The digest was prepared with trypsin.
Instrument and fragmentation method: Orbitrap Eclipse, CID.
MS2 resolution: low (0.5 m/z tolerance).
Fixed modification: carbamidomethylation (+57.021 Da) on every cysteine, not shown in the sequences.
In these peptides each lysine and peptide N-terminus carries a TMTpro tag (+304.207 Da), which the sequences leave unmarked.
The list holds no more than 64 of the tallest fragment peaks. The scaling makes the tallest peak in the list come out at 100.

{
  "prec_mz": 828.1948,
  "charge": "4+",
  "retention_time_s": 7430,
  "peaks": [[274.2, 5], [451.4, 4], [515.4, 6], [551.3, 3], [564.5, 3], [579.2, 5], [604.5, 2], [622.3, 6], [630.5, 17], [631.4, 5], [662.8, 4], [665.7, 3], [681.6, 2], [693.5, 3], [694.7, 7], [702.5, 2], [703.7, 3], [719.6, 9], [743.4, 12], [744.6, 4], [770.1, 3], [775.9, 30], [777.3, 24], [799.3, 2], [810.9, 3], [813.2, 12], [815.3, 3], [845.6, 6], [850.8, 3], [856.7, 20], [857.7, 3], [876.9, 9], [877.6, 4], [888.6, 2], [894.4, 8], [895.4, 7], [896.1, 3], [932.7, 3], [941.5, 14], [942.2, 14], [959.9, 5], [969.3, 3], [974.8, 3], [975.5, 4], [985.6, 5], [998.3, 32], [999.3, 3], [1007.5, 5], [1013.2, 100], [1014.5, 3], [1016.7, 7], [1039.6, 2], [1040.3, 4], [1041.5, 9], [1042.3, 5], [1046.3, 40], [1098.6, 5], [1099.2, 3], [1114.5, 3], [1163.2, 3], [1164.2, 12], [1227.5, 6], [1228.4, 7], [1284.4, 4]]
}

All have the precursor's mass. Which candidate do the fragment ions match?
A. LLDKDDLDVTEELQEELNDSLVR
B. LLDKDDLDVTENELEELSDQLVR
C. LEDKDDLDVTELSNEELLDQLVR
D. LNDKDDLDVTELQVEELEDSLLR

C. How many b and y ions match? 4 for A, 6 for B, 19 for C and 4 for D.

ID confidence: 0.99
Peak identities:
y2+: 274.2
y4+: 515.4
y5+: 630.5
y5+ isotope: 631.4
b7++: 719.6
y6+: 743.4
y6+ isotope: 744.6
b8++: 777.3
y7+: 856.7
y7+ isotope: 857.7
b10++: 876.9
b11++: 941.5
y8+: 985.6
b12++: 998.3
b13++: 1041.5
b14++: 1098.6
b15++: 1163.2
b17++: 1284.4